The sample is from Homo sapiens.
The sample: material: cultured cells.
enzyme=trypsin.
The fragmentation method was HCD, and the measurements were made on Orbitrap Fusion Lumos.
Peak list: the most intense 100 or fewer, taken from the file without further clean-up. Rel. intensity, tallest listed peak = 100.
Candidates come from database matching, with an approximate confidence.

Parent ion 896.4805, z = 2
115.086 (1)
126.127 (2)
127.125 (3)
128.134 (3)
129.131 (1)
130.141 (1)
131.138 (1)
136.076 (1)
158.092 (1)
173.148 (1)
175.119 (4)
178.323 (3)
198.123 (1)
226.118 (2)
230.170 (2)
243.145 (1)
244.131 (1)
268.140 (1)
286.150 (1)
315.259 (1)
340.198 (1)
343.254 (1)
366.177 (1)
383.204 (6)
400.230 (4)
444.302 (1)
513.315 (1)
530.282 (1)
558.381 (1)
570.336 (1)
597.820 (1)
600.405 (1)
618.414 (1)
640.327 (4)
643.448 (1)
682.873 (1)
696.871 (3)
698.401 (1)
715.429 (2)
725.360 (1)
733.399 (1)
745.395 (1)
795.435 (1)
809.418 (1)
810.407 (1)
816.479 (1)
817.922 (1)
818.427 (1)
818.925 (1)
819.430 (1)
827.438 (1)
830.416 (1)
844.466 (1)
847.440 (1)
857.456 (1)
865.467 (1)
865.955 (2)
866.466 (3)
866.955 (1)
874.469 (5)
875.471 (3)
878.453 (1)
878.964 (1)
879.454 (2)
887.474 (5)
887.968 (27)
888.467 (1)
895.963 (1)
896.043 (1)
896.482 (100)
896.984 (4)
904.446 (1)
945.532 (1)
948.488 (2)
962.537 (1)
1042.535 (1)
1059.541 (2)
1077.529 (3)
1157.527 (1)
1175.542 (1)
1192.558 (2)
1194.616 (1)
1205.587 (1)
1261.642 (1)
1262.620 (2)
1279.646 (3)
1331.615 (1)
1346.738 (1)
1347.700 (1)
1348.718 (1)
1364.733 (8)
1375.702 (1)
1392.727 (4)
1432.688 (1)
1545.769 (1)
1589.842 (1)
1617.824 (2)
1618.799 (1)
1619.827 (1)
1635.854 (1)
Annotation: 175.119 = y1 +R, 400.230 = y3 +PQ, 513.315 = y4 +I, 570.336 = y5 +G, 733.399 = y6 +Y, 847.440 = y7 +N, 948.488 = y8 +T, 1077.529 = y9 +E, 1192.558 = y10 +D, 725.360 = y12^2 +TR, 343.254 = b1 +[TMT6plex]-L, 444.302 = b2 +T, 600.405 = b3 +R, 715.429 = b4 +D, 844.466 = b5 +E, 530.282 = b7^2 +TN, 1279.646 = b9 +YG, 640.327 = b9^2, 1392.727 = b10 +I, 696.871 = b10^2, 745.395 = b11^2 +P, 1617.824 = b12 +Q, 809.418 = b12^2, 158.092 = y1-NH3, 286.150 = y2-NH3, 383.204 = y3-NH3, 830.416 = y7-NH3, 1175.542 = y10-NH3, 1432.688 = y12-NH3, 698.401 = b4-NH3, 827.438 = b5-NH3, 1042.535 = b7-NH3, 1205.587 = b8-NH3, 1261.642 = b9-H2O, 1262.620 = b9-NH3, 1375.702 = b10-NH3, 315.259 = a1, 816.479 = a5, 1364.733 = a10, 1589.842 = a12, 887.474 = prec-H2O^2, 887.968 = prec-NH3^2, 896.482 = prec^2, 198.123 = int PQ-CO, 226.118 = int PQ, 136.076 = imm Y, 230.170 = whole tag, 126.127 = tag reporter, 127.125 = tag reporter, 128.134 = tag reporter, 129.131 = tag reporter, 130.141 = tag reporter, 131.138 = tag reporter, 888.467 = prec-NH3^2 13C, 896.984 = prec^2 13C
Proposed peptide: [TMT6plex]-LTRDETNYGIPQR
How sure: 99%
Alternatives: none found
PTMs: a TMT 6/10/11-plex tag on the N-terminus | From protein: Small ribosomal subunit protein RACK1 (RACK1, P63244) | Protein's organism: Homo sapiens | Neutral mass: 1790.946 Da | Residues the ladder does not order: none